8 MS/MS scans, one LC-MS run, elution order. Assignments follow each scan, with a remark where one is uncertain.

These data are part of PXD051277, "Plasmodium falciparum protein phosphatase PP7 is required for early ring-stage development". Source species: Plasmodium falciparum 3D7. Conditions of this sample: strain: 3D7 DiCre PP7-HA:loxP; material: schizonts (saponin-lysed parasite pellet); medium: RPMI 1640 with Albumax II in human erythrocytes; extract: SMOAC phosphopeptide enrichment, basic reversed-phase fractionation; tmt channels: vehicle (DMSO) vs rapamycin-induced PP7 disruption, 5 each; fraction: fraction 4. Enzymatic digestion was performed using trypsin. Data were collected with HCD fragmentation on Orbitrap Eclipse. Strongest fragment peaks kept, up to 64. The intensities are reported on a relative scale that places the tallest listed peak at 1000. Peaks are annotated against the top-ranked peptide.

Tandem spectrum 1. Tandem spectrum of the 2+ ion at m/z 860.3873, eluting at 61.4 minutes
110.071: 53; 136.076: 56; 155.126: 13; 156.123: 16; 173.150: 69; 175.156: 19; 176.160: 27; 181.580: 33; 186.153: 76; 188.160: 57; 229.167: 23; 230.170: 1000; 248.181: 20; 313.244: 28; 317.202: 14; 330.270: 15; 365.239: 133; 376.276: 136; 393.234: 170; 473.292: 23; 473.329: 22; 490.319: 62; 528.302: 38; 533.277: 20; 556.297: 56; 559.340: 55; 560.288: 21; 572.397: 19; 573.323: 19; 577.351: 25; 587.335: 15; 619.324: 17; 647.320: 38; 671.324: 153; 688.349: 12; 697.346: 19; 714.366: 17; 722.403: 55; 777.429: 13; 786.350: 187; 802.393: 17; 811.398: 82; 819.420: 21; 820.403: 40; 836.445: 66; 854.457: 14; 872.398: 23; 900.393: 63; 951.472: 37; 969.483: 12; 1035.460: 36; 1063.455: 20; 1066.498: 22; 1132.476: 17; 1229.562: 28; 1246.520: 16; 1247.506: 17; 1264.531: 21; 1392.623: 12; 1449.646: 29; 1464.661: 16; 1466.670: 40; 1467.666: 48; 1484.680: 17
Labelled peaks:
* 376.28 = y1 +K[TMT6plex]
* 490.32 = y2 +N
* 393.23 = b1 +[TMT6plex]-Y
* 556.30 = b2 +Y
* 671.32 = b3 +D
* 786.35 = b4 +D
* 900.39 = b5 +N
* 1063.46 = b6 +Y
* 473.29 = y2-NH3
* 559.34 = y3-H3PO4
* 722.40 = y4-H3PO4
* 836.45 = y5-H3PO4
* 951.47 = y6-H3PO4
* 1066.50 = y7-H3PO4
* 1229.56 = y8-H3PO4
* 1132.48 = b7-H3PO4
* 1246.52 = b8-H3PO4
* 365.24 = a1
* 528.30 = a2
* 872.40 = a5
* 1035.46 = a6
* 811.40 = precursor-H3PO4(2+)
* 136.08 = Y immonium
* 230.17 = tag ion
Possible sequences: {"[TMT6plex]-YYDDNYS[Phospho]NK[TMT6plex]": 0.99}
Chemical formula: C68[13C]8H109N14[15N]2O27P
Calculated mass: 1718.7595 Da
Precursor error: +0.3 ppm
Protein match: Uncharacterized protein (PF3D7_0826900, C0H4Y1)
Protein positions: 115-123

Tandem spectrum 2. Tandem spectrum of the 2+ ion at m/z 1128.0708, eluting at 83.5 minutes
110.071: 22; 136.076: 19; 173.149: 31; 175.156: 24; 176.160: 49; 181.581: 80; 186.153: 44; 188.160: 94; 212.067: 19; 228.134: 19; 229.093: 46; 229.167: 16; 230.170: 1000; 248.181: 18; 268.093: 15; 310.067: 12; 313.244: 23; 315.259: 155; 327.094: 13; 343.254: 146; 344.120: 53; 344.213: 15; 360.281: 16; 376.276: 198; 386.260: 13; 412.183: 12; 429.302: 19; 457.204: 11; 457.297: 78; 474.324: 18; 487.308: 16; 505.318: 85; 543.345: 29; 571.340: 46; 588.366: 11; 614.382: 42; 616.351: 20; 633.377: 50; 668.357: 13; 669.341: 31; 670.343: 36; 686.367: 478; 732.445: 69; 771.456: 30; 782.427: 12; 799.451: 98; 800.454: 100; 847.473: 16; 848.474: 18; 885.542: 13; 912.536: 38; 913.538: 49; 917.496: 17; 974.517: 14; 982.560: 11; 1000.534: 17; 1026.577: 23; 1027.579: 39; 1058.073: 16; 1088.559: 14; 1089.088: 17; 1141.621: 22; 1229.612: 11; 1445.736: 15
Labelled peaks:
* 376.28 = y1 +K[TMT6plex]
* 505.32 = y2 +E
* 633.38 = y3 +Q
* 732.45 = y4 +V
* 847.47 = y5 +D
* 343.25 = b1 +[TMT6plex]-I
* 457.30 = b2 +N
* 571.34 = b3 +N
* 686.37 = b4 +D
* 799.45 = b5 +I
* 912.54 = b6 +I
* 1026.58 = b7 +N
* 487.31 = y2-H2O
* 616.35 = y3-NH3
* 668.36 = b4-H2O
* 669.34 = b4-NH3
* 782.43 = b5-NH3
* 315.26 = a1
* 429.30 = a2
* 543.35 = a3
* 771.46 = a5
* 228.13 = int. IN
* 229.09 = int. NN
* 344.12 = int. NND
* 457.20 = int. NNDI
* 230.17 = tag ion
* 800.45 = b5 isotope
Possible sequences: {"[TMT6plex]-INNDIINNTS[Phospho]DVQEK[TMT6plex]": 0.50, "[TMT6plex]-INNDIINNT[Phospho]SDVQEK[TMT6plex]": 0.45}
Protein match: Multidrug resistance protein 2 (PF3D7_1447900, Q8IKZ6)
Protein positions: 239-253

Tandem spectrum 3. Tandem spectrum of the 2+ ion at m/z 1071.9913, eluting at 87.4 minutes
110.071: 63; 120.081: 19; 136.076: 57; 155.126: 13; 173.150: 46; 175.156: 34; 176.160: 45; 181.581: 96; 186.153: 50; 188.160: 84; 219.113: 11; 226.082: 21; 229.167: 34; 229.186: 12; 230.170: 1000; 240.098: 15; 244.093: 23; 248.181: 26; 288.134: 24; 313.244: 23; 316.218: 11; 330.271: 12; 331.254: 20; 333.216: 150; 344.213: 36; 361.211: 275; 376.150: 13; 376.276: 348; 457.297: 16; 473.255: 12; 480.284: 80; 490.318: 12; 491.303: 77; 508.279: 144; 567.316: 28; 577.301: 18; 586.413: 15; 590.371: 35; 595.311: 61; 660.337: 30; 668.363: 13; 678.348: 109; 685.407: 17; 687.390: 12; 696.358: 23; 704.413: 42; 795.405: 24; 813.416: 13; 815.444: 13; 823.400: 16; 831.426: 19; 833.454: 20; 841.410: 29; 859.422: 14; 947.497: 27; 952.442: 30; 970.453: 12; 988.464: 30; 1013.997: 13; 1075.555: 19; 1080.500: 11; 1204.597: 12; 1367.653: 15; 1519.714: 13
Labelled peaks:
* 376.28 = y1 +K[TMT6plex]
* 491.30 = y2 +D
* 590.37 = y3 +V
* 704.41 = y4 +N
* 833.45 = y5 +E
* 947.50 = y6 +N
* 1075.56 = y7 +Q
* 1204.60 = y8 +E
* 1367.65 = y9 +Y
* 361.21 = b1 +[TMT6plex]-M
* 508.28 = b2 +F
* 595.31 = b3 +S
* 687.39 = y4-NH3
* 815.44 = y5-H2O
* 577.30 = b3-H2O
* 678.35 = b4-H3PO4
* 841.41 = b5-H3PO4
* 970.45 = b6-H3PO4
* 333.22 = a1
* 480.28 = a2
* 567.32 = a3
* 226.08 = int. NE-H2O
* 244.09 = int. NE
* 120.08 = F immonium
* 136.08 = Y immonium
* 230.17 = tag ion
Possible sequences: {"[TMT6plex]-MFST[Phospho]YEQNENVDK[TMT6plex]": 0.95}
Chemical formula: C84[13C]8H142N19[15N]2O33PS
Calculated mass: 2141.9746 Da
Precursor error: -3.1 ppm
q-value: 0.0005
Protein match: J domain-containing protein (PF3D7_1142100, Q8IHU4)
Protein positions: 2675-2687

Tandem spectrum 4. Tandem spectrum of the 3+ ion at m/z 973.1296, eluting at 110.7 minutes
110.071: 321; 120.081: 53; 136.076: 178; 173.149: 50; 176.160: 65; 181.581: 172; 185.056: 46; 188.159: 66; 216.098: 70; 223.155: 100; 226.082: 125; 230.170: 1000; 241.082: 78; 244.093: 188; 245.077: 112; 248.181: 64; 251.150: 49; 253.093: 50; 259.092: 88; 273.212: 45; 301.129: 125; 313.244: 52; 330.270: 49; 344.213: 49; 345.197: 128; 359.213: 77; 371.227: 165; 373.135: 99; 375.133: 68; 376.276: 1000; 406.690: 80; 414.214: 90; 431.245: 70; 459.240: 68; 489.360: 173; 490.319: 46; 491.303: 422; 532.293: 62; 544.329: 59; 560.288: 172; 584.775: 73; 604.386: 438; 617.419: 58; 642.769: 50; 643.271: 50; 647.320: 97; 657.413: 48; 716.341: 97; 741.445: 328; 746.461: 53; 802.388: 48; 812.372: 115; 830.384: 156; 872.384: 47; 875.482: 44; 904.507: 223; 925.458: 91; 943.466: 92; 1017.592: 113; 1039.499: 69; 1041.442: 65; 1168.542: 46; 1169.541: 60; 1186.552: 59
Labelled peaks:
* 376.28 = y1 +K[TMT6plex]
* 491.30 = y2 +D
* 604.39 = y3 +I
* 741.45 = y4 +H
* 371.23 = y4(2+)
* 904.51 = y5 +Y
* 1017.59 = y6 +I
* 345.20 = b1 +[TMT6plex]-D
* 459.24 = b2 +N
* 560.29 = b3 +T
* 647.32 = b4 +S
* 1041.44 = b7 +S[Phospho]NI
* 716.34 = b5-H3PO4
* 830.38 = b6-H3PO4
* 943.47 = b7-H3PO4
* 1186.55 = b9-H3PO4
* 431.25 = a2
* 532.29 = a3
* 216.10 = int. NT
* 223.16 = int. HI-CO
* 226.08 = int. NE-H2O
* 241.08 = int. EE-H2O
* 244.09 = int. NE
* 251.15 = int. HI
* 259.09 = int. EE
* 301.13 = int. YH
* 373.14 = int. NEE
* 375.13 = int. NEM
* 414.21 = int. IYH
* 110.07 = H immonium
* 136.08 = Y immonium
* 230.17 = tag ion
Possible sequences: {"[TMT6plex]-DNTSS[Phospho]NINEMNEEIIYHIDK[TMT6plex]": 0.95, "[TMT6plex]-DNTS[Phospho]SNINEMNEEIIYHIDK[TMT6plex]": 0.05}
Chemical formula: C115[13C]8H196N29[15N]2O46PS
Calculated mass: 2916.3618 Da
Precursor error: +1.8 ppm
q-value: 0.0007
Protein match: CLP1 P-loop domain-containing protein, putative (PF3D7_0303100, O77314)
Protein positions: 1305-1324

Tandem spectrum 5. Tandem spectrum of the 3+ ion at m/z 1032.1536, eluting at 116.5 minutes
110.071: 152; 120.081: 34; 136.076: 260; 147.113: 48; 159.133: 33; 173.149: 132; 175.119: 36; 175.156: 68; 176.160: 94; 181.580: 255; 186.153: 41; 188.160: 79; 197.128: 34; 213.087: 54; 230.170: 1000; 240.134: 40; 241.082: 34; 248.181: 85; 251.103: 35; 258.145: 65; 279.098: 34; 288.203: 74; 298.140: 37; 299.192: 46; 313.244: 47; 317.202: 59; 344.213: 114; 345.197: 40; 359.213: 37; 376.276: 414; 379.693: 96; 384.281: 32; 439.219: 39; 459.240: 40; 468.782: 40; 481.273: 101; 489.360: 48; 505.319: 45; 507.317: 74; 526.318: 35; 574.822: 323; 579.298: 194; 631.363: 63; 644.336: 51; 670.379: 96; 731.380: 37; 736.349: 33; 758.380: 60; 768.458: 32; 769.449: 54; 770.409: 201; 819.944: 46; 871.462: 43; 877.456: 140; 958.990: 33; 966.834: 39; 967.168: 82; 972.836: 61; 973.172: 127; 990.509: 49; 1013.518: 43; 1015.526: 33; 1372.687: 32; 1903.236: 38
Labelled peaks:
* 376.28 = y1 +K[TMT6plex]
* 505.32 = y2 +E
* 877.46 = y5 +EEN
* 731.38 = y10(2+)
* 526.32 = b3-H3PO4
* 230.17 = tag ion
Possible sequences: {"[TMT6plex]-S[Phospho]LNMS[Phospho]C[Carbamidomethyl]PVIIENNISREENEK[TMT6plex]": 0.50, "[TMT6plex]-SLNMS[Phospho]C[Carbamidomethyl]PVIIENNIS[Phospho]REENEK[TMT6plex]": 0.25, "[TMT6plex]-S[Phospho]LNMSC[Carbamidomethyl]PVIIENNIS[Phospho]REENEK[TMT6plex]": 0.15}
Protein match: Protein kinase, putative (PF3D7_0203100, O96134)
Protein positions: 924-944

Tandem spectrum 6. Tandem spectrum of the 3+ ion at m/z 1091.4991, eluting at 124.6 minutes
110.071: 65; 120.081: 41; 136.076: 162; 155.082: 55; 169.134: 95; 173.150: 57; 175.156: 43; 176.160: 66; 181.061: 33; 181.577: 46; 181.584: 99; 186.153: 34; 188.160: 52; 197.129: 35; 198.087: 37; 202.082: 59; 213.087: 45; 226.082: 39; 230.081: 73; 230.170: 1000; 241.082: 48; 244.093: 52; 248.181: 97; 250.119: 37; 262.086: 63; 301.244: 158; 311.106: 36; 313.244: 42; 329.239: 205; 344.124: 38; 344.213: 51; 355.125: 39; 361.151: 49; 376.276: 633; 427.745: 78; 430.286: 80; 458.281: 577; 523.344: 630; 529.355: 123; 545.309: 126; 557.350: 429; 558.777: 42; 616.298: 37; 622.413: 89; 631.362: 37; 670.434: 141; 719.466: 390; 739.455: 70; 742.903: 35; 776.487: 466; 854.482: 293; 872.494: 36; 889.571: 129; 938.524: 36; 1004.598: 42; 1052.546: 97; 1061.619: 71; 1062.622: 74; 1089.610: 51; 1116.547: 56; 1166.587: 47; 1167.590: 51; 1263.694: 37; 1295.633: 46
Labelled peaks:
* 376.28 = y1 +K[TMT6plex]
* 523.34 = y2 +F
* 622.41 = y3 +V
* 719.47 = y4 +P
* 776.49 = y5 +G
* 889.57 = y6 +L
* 1004.60 = y7 +D
* 1061.62 = y8 +G
* 329.24 = b1 +[TMT6plex]-V
* 458.28 = b2 +E
* 557.35 = b3 +V
* 670.43 = b4 +L
* 739.46 = b5-H3PO4
* 854.48 = b6-H3PO4
* 1116.55 = b8-H3PO4
* 301.24 = a1
* 430.29 = a2
* 529.36 = a3
* 155.08 = int. GP
* 169.13 = int. PV-CO
* 197.13 = int. PV
* 202.08 = int. NS
* 226.08 = int. NE-H2O
* 244.09 = int. NE
* 262.09 = int. M[Oxidation]N
* 311.11 = int. YM[Oxidation]
* 120.08 = F immonium
* 136.08 = Y immonium
* 230.17 = tag ion
* 1062.62 = y8 isotope
Possible sequences: {"[TMT6plex]-VEVLS[Phospho]DM[Oxidation]DNEENYM[Oxidation]NSGDLGPVFK[TMT6plex]": 0.90, "[TMT6plex]-VEVLSDM[Oxidation]DNEENYM[Oxidation]NS[Phospho]GDLGPVFK[TMT6plex]": 0.05}
Chemical formula: C131[13C]8H217N30[15N]2O52PS2
Calculated mass: 3271.4708 Da
Precursor error: +1.4 ppm
Protein match: Rhoptry surface protein CERLI1 (CERLI1, O96188)
Protein positions: 412-435

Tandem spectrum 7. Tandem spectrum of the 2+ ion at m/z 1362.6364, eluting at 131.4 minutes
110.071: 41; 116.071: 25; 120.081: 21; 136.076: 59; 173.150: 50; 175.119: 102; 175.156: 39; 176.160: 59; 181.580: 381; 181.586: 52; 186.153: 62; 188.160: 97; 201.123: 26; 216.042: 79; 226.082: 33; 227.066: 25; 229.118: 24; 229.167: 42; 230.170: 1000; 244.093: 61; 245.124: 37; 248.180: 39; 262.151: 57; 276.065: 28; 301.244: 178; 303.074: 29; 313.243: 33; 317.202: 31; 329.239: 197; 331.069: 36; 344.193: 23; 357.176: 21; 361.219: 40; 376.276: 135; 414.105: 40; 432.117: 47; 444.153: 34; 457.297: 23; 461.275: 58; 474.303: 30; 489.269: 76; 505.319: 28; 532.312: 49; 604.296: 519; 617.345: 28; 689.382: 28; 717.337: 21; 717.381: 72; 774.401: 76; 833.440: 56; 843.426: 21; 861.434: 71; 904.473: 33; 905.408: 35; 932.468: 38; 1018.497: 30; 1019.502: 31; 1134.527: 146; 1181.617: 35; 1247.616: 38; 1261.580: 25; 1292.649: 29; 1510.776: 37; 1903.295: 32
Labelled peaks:
* 175.12 = y1 +R
* 262.15 = y2 +S
* 361.22 = y3 +V
* 474.30 = y4 +L
* 717.34 = y5 +Y[Phospho]
* 905.41 = y7 +TS
* 1018.50 = y8 +I
* 1261.58 = y10 +NE
* 329.24 = b1 +[TMT6plex]-V
* 489.27 = b2 +C[Carbamidomethyl]
* 604.30 = b3 +D
* 717.38 = b4 +L
* 774.40 = b5 +G
* 861.43 = b6 +S
* 932.47 = b7 +A
* 1019.50 = b8 +S
* 1134.53 = b9 +D
* 1247.62 = b10 +I
* 245.12 = y2-NH3
* 344.19 = y3-NH3
* 843.43 = b6-H2O
* 301.24 = a1
* 461.28 = a2
* 689.38 = a4
* 833.44 = a6
* 904.47 = a7
* 201.12 = int. IS
* 226.08 = int. EN-H2O
* 229.12 = int. DL
* 244.09 = int. EN
* 276.07 = int. C[Carbamidomethyl]D
* 303.07 = int. SY[Phospho]-CO
* 331.07 = int. SY[Phospho]
* 357.18 = int. NEI
* 414.11 = int. TSY[Phospho]-H2O
* 432.12 = int. TSY[Phospho]
* 444.15 = int. SY[Phospho]L
* 136.08 = Y immonium
* 216.04 = Y(ph) immonium
* 230.17 = tag ion
Possible sequences: {"[TMT6plex]-VC[Carbamidomethyl]DLGSASDISENEITSY[Phospho]LVSR": 0.55, "[TMT6plex]-VC[Carbamidomethyl]DLGSASDISENEITS[Phospho]YLVSR": 0.25, "[TMT6plex]-VC[Carbamidomethyl]DLGSASDISENEIT[Phospho]SYLVSR": 0.15}
Protein match: non-specific serine/threonine protein kinase (PF3D7_1114700, Q8IIL5)
Protein positions: 509-530

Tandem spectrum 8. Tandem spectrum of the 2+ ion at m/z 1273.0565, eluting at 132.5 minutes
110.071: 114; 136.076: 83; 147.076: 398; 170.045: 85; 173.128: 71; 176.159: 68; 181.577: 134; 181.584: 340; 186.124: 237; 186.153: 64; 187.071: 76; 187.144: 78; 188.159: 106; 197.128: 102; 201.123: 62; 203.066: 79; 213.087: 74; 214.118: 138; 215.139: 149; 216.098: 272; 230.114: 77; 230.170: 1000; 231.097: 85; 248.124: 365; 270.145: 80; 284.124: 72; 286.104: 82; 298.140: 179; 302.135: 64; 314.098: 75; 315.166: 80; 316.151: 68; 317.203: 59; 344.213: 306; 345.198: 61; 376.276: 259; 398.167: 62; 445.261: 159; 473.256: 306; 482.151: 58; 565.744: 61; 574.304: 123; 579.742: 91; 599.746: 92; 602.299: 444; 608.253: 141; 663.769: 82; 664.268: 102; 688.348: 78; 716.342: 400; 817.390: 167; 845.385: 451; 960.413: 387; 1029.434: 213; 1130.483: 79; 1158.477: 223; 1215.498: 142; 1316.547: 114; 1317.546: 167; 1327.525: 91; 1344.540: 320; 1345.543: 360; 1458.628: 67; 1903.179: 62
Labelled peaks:
* 147.08 = y1 +Q
* 248.12 = y2 +T
* 344.21 = b1 +[TMT6plex]-N
* 473.26 = b2 +E
* 602.30 = b3 +E
* 716.34 = b4 +N
* 845.39 = b5 +E
* 960.41 = b6 +D
* 230.11 = y2-H2O
* 231.10 = y2-NH3
* 1029.43 = b7-H3PO4
* 1158.48 = b8-H3PO4
* 1215.50 = b9-H3PO4
* 1344.54 = b10-H3PO4
* 445.26 = a2
* 574.30 = a3
* 688.35 = a4
* 817.39 = a5
* 173.13 = int. SI-CO
* 186.12 = int. NV-CO
* 187.07 = int. EG
* 187.14 = int. LT-CO
* 197.13 = int. LT-H2O
* 201.12 = int. SI
* 203.07 = int. DS
* 214.12 = int. NV
* 215.14 = int. LT
* 216.10 = int. TN
* 284.12 = int. VDS-H2O
* 298.14 = int. DSI-H2O
* 302.14 = int. VDS
* 315.17 = int. TNV
* 316.15 = int. DSI
* 230.17 = tag ion
* 1345.54 = b10-H3PO4 isotope
Possible sequences: {"[TMT6plex]-NEENEDS[Phospho]EGELTNVDSIITQ": 0.99}
Chemical formula: C97[13C]4H163N25[15N]O48P
Calculated mass: 2544.0955 Da
Precursor error: +1.1 ppm
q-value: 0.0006
Protein match: Chloroquine resistance transporter (CRT, Q8IBZ9)
Protein positions: 405-424